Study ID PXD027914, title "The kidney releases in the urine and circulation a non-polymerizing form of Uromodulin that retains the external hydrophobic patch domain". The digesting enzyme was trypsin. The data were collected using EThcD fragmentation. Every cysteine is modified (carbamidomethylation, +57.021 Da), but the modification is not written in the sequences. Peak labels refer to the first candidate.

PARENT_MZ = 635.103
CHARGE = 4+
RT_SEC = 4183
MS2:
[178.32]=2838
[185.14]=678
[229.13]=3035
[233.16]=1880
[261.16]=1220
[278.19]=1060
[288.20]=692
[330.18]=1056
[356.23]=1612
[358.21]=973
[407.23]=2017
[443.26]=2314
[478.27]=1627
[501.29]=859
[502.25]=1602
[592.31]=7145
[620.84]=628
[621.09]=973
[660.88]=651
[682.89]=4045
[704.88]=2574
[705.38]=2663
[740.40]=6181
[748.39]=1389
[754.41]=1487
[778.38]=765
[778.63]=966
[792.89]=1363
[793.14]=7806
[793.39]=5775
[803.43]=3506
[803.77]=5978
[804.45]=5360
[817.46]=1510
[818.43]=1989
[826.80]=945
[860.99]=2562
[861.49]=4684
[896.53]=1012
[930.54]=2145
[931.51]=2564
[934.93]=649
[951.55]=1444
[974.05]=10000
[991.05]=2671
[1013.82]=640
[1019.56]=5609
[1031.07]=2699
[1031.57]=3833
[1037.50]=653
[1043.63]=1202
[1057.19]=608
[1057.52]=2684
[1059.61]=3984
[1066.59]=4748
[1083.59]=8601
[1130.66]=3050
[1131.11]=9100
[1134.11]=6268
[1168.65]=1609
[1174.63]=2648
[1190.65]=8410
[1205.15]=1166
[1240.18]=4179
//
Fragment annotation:
| m/z | ion |
|---|---|
| 233.16 | a2 |
| 261.16 | b2 |
| 278.19 | c2 |
| 288.20 | y2 |
| 407.23 | c3 |
| 478.27 | c4 |
| 501.29 | z4 |
| 592.31 | c5 |
| 682.89 | c12²⁺ |
| 704.88 | z12²⁺ |
| 705.38 | z12²⁺ iso1 |
| 740.40 | c13²⁺ |
| 748.39 | z13²⁺ |
| 754.41 | z20³⁺ |
| 803.43 | z21³⁺ |
| 803.77 | z21³⁺ iso1 |
| 804.45 | c14²⁺ |
| 817.46 | c7 |
| 818.43 | z7 |
| 860.99 | c15²⁺ |
| 861.49 | c15²⁺ iso1 |
| 930.54 | c8 |
| 931.51 | z8 |
| 974.05 | z17²⁺ |
| 991.05 | c17²⁺ |
| 1019.56 | c18²⁺ |
| 1031.07 | z18²⁺ |
| 1031.57 | z18²⁺ iso1 |
| 1043.63 | c9 |
| 1059.61 | z9 |
| 1066.59 | z19²⁺ |
| 1083.59 | c19²⁺ |
| 1130.66 | c10 |
| 1131.11 | z20²⁺ |
| 1134.11 | c20²⁺ |
| 1174.63 | z10 |
| 1190.65 | y10 |
First choice: IFEANKPLLSHPDKIYPGQTLR (0.99)
Molecular formula: C117H185N31O32; Calculated mass: 2536.3802 Da; Intensity explained: 74%; Bond coverage: 17 of 21; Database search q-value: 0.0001; Neutral mass: 2536.383 Da